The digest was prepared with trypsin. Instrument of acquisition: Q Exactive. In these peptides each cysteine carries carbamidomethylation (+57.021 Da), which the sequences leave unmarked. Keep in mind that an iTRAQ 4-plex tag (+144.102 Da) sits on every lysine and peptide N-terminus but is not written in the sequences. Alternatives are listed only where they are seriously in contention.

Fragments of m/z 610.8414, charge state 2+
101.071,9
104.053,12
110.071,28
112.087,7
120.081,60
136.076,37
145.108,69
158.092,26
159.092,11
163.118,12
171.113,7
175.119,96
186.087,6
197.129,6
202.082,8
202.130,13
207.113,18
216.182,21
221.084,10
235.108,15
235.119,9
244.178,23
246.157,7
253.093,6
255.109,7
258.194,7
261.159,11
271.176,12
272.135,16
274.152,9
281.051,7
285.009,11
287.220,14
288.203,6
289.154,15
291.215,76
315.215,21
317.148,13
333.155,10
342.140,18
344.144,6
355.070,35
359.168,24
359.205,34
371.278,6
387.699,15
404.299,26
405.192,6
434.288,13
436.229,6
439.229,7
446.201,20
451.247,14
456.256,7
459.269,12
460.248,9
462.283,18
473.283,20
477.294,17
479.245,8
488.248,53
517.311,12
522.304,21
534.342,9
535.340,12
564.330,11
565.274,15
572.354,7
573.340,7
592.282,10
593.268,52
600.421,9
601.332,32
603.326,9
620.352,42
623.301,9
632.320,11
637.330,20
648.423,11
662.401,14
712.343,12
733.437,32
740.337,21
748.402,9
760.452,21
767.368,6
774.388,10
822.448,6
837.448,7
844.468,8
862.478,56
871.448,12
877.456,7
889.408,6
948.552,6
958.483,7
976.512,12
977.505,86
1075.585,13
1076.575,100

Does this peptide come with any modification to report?
Nope.

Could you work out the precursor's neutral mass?
Multiplying (m/z − 1.00728) by 2 gives a neutral mass of 1219.668 Da.

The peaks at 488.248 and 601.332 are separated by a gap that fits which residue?
The match is leucine or isoleucine (L/I): gap 113.084, residue mass 113.084.

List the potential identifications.
VDEIFGQLR, secure

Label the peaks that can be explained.
immonium Q = 101.071; immonium R-NH3 = 112.087; immonium F = 120.081; tag ion = 145.108; y1-NH3 = 158.092; y1 = 175.119; a1 = 216.182; b1 = 244.178; y2-NH3 = 271.176; y2 = 288.203; int FGQ = 333.155; b2 = 359.205; y4-NH3 = 456.256; a3 = 460.248; y4 = 473.283; b3 = 488.248; a4 = 573.340; b4 = 601.332; y5-NH3 = 603.326; y5 = 620.352; y6 = 733.437; b5 = 748.402; y7-H2O = 844.468; y7 = 862.478; y8 = 977.505

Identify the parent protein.
H/ACA ribonucleoprotein complex subunit 1 (Gar1, Q9CY66), residues 124 to 132.

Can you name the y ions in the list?
y1, y2, y4, y5, y6, y7 and y8.

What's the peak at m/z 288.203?
m/z 288.203, ion y2, the last 2 residues (LR), charge 1+.